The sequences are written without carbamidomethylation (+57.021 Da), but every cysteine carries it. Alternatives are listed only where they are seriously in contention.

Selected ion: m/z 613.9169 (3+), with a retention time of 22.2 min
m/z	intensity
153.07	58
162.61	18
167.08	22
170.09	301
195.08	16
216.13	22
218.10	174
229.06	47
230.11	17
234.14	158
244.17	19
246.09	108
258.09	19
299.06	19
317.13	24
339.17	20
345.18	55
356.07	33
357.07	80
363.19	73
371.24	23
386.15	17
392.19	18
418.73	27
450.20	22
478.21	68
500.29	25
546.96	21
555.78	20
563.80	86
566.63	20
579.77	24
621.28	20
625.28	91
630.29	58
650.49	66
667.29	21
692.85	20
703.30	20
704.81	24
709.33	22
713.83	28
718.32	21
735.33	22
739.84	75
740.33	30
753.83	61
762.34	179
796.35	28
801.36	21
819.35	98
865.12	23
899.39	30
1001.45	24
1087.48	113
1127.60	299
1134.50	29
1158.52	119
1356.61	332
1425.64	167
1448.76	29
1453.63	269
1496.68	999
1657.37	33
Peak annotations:
- y2 +SK, 234.14
- y3 +E, 363.19
- y4 +D, 478.21
- y5 +F, 625.28
- y6 +H, 762.34
- y7 +H, 899.39
- y7²⁺, 450.20
- y9 +ST, 1087.48
- y10 +A, 1158.52
- y10²⁺, 579.77
- y11²⁺ +T, 630.29
- y12 +P, 1356.61
- b2 +NM, 246.09
- b3 +A, 317.13
- y2-H2O, 216.13
- y3-H2O, 345.18
- y11-H2O²⁺, 621.28
- y13-H3PO4, 1425.64
- y14-H3PO4, 1496.68
- b2-NH3, 229.06
- b4-H3PO4, 386.15
- a2, 218.10
Rank 1: NMAS[Phospho]PTASTHHFDESK 98%
Modifications: phosphorylation on S4; Formula: C73H111N22O30PS; Monoisotopic mass: 1838.7295 Da; Precursor error: -0.3 ppm; Share of listed intensity explained: 58%; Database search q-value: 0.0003; From protein: Microtubule-associated protein 1B (LOC113076140, A0A6P6N644); Location: 22-37; Precursor neutral mass: 1838.729 Da; Residues whose order the peaks leave open: N1-M2, S8-T9, S15-K16

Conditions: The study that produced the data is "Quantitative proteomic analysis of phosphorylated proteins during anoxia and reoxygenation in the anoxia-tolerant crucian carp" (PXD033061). This sample is of Carassius carassius origin. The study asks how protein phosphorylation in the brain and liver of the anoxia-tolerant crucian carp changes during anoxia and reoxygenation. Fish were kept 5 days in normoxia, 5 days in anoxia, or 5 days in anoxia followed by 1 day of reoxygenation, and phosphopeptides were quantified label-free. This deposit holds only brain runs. Recorded for this sample: material: brain; extract: phosphopeptides (TiO2 enrichment). The proteins were cleaved with trypsin. The peptides were measured on Q Exactive.